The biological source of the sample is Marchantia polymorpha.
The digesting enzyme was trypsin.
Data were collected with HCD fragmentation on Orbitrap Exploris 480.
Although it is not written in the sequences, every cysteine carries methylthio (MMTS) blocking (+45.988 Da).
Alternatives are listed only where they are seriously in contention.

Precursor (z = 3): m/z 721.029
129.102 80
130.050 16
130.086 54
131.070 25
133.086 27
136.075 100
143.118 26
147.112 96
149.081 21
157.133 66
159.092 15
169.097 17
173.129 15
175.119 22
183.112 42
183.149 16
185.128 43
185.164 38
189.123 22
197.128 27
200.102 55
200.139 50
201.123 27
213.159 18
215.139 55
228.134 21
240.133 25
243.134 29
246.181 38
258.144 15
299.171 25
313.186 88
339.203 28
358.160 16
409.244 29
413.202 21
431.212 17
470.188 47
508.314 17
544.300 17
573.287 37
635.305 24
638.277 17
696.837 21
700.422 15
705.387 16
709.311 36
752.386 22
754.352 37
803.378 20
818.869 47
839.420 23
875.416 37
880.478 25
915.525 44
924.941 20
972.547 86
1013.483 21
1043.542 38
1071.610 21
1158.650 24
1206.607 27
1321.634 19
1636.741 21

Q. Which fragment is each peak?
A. y1-H2O (129.10) | y1-NH3 (130.09) | immonium Y (136.08) | y1 (147.11) | a2 (157.13) | b2 (185.13) | int VI-CO (185.16) | int AQ (200.10) | int QV-CO (200.14) | int VI (213.16) | int IE-CO (215.14) | int QV (228.13) | int IE (243.13) | y2 (246.18) | int AQV (299.17) | b3 (313.19) | int IED (358.16) | y3 (409.24) | y4 (508.31) | y11++ (696.84) | y6 (752.39) | y12++ (754.35) | y13++ (818.87) | y14++ (875.42) | y7 (880.48) | y15++ (924.94) | y8 (1043.54) | y9 (1206.61) | y10 (1321.63) | y13 (1636.74)

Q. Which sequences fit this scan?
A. LAQVIEDADYYKDEVYVK
Conf.: secure
Could also be: none